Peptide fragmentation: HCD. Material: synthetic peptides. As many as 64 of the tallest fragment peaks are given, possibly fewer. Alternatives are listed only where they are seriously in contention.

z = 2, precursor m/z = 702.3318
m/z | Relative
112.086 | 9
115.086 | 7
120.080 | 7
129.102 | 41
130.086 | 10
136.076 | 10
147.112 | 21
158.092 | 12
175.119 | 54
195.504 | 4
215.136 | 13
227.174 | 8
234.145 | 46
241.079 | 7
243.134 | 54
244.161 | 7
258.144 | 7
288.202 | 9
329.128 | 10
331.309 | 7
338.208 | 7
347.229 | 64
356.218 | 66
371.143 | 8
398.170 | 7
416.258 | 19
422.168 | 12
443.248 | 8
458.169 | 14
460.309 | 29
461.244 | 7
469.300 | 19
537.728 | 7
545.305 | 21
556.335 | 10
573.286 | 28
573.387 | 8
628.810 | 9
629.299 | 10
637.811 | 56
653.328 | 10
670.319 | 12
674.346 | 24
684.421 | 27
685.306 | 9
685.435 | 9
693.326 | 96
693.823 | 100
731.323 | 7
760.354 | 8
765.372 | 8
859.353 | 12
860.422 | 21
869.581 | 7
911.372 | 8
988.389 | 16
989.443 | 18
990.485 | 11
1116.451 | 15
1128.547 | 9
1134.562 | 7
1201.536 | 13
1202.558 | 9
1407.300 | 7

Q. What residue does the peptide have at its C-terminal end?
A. Arginine, written R.

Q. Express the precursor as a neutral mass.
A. Result 1402.649 Da; calc: (m/z − 1.00728) × 2.

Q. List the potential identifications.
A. EEREWEEQLR (confidence 99%)

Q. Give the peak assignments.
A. 112.086 immonium R-NH3, 158.092 y_1-NH3, 175.119 y_1, 241.079 b_2-H2O, 288.202 y_2, 398.170 b_3-NH3, 416.258 y_3, 545.305 y_4, 573.286 y_8++, 628.810 y_9-H2O++, 629.299 y_9-NH3++, 637.811 y_9++, 674.346 y_5, 693.326 prec-H2O++, 693.823 prec-NH3++, 859.353 b_6, 860.422 y_6, 988.389 b_7, 1116.451 b_8, 1128.547 y_8-NH3

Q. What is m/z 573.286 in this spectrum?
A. Ion: y_8++. m/z: 573.286. Corresponds to the last 8 residues (REWEEQLR), charge 2+.

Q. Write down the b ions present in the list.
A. b6, b7 and b8.

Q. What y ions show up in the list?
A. y1, y2, y3, y4, y5, y6, y8 and y9.

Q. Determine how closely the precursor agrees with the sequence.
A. The error is +1.0 ppm, given a calculated m/z of 702.3311.